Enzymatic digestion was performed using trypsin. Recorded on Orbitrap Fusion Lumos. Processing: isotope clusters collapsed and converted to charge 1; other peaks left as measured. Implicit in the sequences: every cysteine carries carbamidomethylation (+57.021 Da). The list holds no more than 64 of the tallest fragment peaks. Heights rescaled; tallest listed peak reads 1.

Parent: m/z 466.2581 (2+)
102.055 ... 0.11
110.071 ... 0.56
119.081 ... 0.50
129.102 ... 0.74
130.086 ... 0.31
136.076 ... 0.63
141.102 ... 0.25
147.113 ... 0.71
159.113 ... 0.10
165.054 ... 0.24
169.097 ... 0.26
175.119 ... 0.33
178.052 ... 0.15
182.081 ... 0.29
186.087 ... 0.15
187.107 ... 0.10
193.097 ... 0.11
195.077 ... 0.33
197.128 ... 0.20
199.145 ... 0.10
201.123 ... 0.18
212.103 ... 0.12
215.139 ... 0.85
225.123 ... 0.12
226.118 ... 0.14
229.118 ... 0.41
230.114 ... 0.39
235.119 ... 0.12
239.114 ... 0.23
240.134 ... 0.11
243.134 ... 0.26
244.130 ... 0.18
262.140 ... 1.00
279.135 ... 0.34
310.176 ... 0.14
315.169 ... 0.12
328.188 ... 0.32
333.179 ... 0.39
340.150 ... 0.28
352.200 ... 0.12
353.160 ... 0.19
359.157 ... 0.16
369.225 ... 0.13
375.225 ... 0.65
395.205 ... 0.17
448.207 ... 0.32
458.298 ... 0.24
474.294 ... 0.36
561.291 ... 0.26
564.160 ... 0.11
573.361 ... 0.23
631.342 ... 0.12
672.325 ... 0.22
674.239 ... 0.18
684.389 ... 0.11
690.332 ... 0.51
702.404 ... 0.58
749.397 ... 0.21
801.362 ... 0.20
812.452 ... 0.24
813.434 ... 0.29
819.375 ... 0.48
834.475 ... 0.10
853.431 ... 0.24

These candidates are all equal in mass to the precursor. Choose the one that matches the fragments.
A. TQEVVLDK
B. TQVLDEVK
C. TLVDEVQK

Answer: A

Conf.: 0.99
Peak identities:
- Imm-E, 102.055
- y1-H2O+, 129.102
- y1-NH3+, 130.086
- y1+, 147.113
- b2-H2O+, 212.103
- b2+, 230.114
- y2-H2O+, 244.130
- y2+, 262.140
- internal-EVV-H2O, 310.176
- internal-EVV, 328.188
- b3+, 359.157
- y3+, 375.225
- y4+, 474.294
- y5+, 573.361
- y6-H2O+, 684.389
- y6+, 702.404
- y7-H2O+, 812.452
- y7-NH3+, 813.434